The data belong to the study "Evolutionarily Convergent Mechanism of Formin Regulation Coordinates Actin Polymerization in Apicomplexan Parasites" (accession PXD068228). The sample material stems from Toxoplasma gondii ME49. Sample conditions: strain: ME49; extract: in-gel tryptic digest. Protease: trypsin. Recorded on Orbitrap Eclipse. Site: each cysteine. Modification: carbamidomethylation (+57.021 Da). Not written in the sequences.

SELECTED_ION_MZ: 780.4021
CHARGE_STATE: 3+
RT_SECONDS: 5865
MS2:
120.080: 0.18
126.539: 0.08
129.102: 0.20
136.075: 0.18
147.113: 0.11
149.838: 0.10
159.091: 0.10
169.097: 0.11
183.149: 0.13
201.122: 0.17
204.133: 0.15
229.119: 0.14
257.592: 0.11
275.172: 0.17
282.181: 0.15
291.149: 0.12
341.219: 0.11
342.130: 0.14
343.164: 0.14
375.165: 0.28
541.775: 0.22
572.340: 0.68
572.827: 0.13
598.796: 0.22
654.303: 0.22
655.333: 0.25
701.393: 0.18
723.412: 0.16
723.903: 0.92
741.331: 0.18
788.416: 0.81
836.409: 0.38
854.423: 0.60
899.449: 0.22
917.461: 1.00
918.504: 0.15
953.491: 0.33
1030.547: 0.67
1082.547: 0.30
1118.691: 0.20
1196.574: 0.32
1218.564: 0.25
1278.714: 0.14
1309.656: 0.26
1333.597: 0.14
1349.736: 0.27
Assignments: 129.102 = a2 | 147.113 = y1 | 201.122 = internal LS | 204.133 = y2 | 229.119 = internal VE | 275.172 = y3 | 341.219 = internal NLL | 343.164 = internal VEN | 541.775 = b10^2 | 572.340 = y6 | 598.796 = b11^2 | 654.303 = b6 | 655.333 = b12^2 | 701.393 = y7 | 741.331 = b7 | 788.416 = y8 | 836.409 = b8-H2O | 854.423 = b8 | 899.449 = y9-H2O | 917.461 = y9 | 953.491 = b9 | 1030.547 = y10 | 1082.547 = b10 | 1196.574 = b11 | 1309.656 = b12
Peptide: GVSHCLSIVENLLESEPSLAGK (99%)
Molecular formula: C100H167N27O35S | Calculated monoisotopic mass: 2338.1839 Da | Explained intensity: 67% | Taxon: Toxoplasma gondii | Residues the ladder does not order: G1-L6, P17-L19